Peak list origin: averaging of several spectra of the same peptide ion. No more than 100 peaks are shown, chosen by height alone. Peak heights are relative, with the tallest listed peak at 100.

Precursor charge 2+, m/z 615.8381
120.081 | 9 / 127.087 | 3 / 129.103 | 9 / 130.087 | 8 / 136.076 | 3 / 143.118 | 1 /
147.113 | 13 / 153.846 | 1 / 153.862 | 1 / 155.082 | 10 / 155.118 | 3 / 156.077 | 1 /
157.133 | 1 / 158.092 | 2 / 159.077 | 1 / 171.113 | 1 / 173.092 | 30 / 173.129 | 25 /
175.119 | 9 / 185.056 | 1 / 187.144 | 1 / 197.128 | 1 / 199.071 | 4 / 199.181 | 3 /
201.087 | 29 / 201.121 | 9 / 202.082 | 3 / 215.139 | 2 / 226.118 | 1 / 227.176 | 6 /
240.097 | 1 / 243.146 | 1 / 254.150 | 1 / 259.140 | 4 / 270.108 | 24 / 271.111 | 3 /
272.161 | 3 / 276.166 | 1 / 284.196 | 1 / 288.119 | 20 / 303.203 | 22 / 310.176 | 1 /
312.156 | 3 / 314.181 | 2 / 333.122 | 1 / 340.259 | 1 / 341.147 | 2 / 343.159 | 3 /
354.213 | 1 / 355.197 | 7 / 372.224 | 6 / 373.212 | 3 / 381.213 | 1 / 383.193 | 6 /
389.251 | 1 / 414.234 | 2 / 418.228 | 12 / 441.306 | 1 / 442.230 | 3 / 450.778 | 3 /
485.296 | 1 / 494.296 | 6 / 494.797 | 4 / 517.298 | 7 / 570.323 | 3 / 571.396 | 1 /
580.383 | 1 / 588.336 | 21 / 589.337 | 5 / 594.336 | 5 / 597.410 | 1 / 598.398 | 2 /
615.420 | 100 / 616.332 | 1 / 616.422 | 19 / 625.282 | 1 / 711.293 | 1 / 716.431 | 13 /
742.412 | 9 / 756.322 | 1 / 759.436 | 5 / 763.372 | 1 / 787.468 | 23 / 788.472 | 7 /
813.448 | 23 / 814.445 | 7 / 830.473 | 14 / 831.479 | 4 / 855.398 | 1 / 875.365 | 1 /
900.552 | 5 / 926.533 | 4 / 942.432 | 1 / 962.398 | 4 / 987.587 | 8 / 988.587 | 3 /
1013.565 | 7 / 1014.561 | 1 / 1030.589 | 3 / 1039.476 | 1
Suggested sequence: AES(carb)IAKAVDGVK
Match confidence: 0.99
Formula: C52H91N15O19 | Monoisotopic mass: 1229.6616 Da | Share of listed intensity explained: 40% | Organism: Escherichia coli | Order not fixed by the main ion series: A1-E2, G10-V11
Peak assignments: a2 at 173.092, b2 at 201.087, y8 at 787.468, b8 at 813.448, y3 at 303.203, y6 at 588.336, y1 at 147.113, y7 at 716.431, y4 at 418.228, y1-18 at 129.103, y1-17 at 130.087, y5 at 517.298, y8 13C at 788.472, b8 13C at 814.445, y10-17 at 1013.565, y9 at 900.552, y6 13C at 589.337, y6-18 at 570.323, y10 at 1030.589, y9(2+) at 450.778, internal AVDG at 343.159, internal KAVD at 414.234, y10-17 13C at 1014.561, internal AV-28 at 143.118, internal AV at 171.113

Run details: Sample species: Escherichia coli. Note that fragmentation was by HCD.